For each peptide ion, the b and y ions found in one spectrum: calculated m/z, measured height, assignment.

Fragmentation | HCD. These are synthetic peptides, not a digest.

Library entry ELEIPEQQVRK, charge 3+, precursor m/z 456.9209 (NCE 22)
[
243.134   2 (b2),
442.751   100 (y7^2+),
499.293   13 (y8^2+),
563.814   16 (y9^2+),
658.399   1 (y5),
884.495   1 (y7)
]

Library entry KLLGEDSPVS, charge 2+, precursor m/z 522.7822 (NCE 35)
[
106.050   34 (y1),
205.118   2 (y2),
242.186   4 (b2),
302.171   13 (y3),
328.684   1 (b6^2+),
355.270   10 (b3),
372.200   9 (b7^2+),
389.203   2 (y4),
412.292   2 (b4),
420.727   10 (b8^2+),
541.334   7 (b5),
656.361   9 (b6),
743.393   100 (b7),
840.446   2 (b8),
939.515   10 (b9)
]

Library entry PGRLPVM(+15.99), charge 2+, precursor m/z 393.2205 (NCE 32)
[
166.053   100 (y1),
212.637   10 (b4^2+),
261.163   54 (b5^2+),
265.122   9 (y2),
310.698   10 (b6^2+),
311.183   32 (b3),
362.174   8 (y3),
424.267   48 (b4),
521.319   11 (b5),
620.388   46 (b6),
631.360   3 (y5),
688.381   37 (y6)
]

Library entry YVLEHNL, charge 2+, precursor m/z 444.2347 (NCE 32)
[
132.102   6 (y1),
246.145   15 (y2),
263.139   30 (b2),
383.204   100 (y3),
512.246   34 (y4),
625.330   70 (y5),
724.399   21 (y6),
756.367   3 (b6)
]

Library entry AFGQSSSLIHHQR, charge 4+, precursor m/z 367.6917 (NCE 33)
[
175.119   25 (y1),
219.113   29 (b2),
220.622   13 (y3^2+),
276.134   9 (b3),
289.151   77 (y4^2+),
303.178   31 (y2),
345.693   29 (y5^2+),
402.235   16 (y6^2+),
404.193   4 (b4),
440.236   100 (y3),
445.751   30 (y7^2+),
489.267   11 (y8^2+),
491.225   2 (b5),
532.783   7 (y9^2+),
577.295   90 (y4),
625.323   2 (y11^2+),
690.379   32 (y5),
803.464   5 (y6),
890.495   4 (y7),
977.528   3 (y8),
1028.516   2 (b10),
1064.560   2 (y9)
]

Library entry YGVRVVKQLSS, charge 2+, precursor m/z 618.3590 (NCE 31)
[
106.050   3 (y1),
193.082   18 (y2),
221.092   6 (b2),
306.166   9 (y3),
401.750   9 (b7^2+),
434.225   8 (y4),
465.780   67 (b8^2+),
476.262   6 (b4),
508.317   41 (y9^2+),
522.322   100 (b9^2+),
536.827   3 (y10^2+),
562.320   13 (y5),
565.838   47 (b10^2+),
674.398   70 (b6),
802.493   63 (b7),
930.552   28 (b8)
]

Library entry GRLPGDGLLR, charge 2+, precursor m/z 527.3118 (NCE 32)
[
175.119   84 (y1),
214.130   3 (b2),
327.214   10 (b3),
364.208   4 (y7^2+),
458.309   100 (y4),
596.315   80 (b6),
630.357   3 (y6),
653.337   20 (b7),
727.410   26 (y7),
766.421   37 (b8),
840.494   7 (y8),
879.505   21 (b9)
]

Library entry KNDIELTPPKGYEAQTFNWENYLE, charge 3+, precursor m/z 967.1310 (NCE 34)
[
148.060   41 (y1),
261.145   78 (y2),
358.172   22 (b3),
407.719   4 (b7^2+),
424.208   7 (y3),
471.256   16 (b4),
538.251   5 (y4),
600.299   19 (b5),
678.862   4 (b12^2+),
713.383   29 (b6),
743.383   26 (b13^2+),
778.901   4 (b14^2+),
814.430   100 (b7),
842.931   8 (b15^2+),
893.455   10 (b16^2+),
911.483   4 (b8),
966.989   33 (b17^2+),
1024.010   34 (b18^2+),
1117.050   8 (b19^2+),
1181.571   5 (b20^2+),
1238.593   7 (b21^2+)
]

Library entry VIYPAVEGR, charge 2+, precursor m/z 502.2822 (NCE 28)
[
175.119   1 (y1),
213.160   50 (b2),
232.140   4 (y2),
314.674   50 (y6^2+),
361.183   3 (y3),
376.223   8 (b3),
396.206   64 (y7^2+),
460.251   5 (y4),
531.289   14 (y5),
628.341   100 (y6),
791.405   62 (y7),
904.489   3 (y8)
]

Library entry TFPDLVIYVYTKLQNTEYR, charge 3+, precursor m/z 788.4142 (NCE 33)
[
175.119   29 (y1),
249.123   48 (b2),
338.182   33 (y2),
467.225   5 (y3),
526.280   17 (y8^2+),
568.273   5 (y4),
576.804   14 (y9^2+),
658.336   50 (y10^2+),
682.315   29 (y5),
707.870   43 (y11^2+),
789.402   98 (y12^2+),
810.374   52 (y6),
845.944   100 (y13^2+),
895.478   45 (y14^2+),
923.458   74 (y7),
952.020   36 (y15^2+),
1009.533   36 (y16^2+),
1051.553   38 (y8),
1058.060   76 (y17^2+),
1152.601   50 (y9),
1315.664   74 (y10),
1414.733   31 (y11),
1577.796   29 (y12),
1690.880   10 (y13)
]

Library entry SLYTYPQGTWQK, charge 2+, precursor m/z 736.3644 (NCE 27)
[
147.113   3 (y1),
201.123   13 (b2),
275.171   2 (y2),
364.187   9 (b3),
422.719   6 (y7^2+),
461.251   3 (y3),
465.234   10 (b4),
504.251   7 (y8^2+),
562.298   2 (y4),
619.320   6 (y5),
628.298   2 (b5),
636.306   6 (y10^2+),
747.378   3 (y6),
844.431   100 (y7),
1007.495   26 (y8),
1108.542   30 (y9),
1271.605   16 (y10)
]

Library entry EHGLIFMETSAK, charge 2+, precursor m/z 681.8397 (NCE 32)
[
147.113   20 (y1),
218.150   16 (y2),
267.109   100 (b2),
305.182   23 (y3),
324.130   50 (b3),
406.230   35 (y4),
414.707   1 (b7^2+),
437.214   25 (b4),
479.229   1 (b8^2+),
535.272   18 (y5),
550.298   14 (b5),
617.318   35 (y11^2+),
666.313   22 (y6),
697.367   7 (b6),
813.381   55 (y7),
828.407   5 (b7),
926.465   36 (y8),
957.450   3 (b8),
1039.549   12 (y9),
1096.571   60 (y10)
]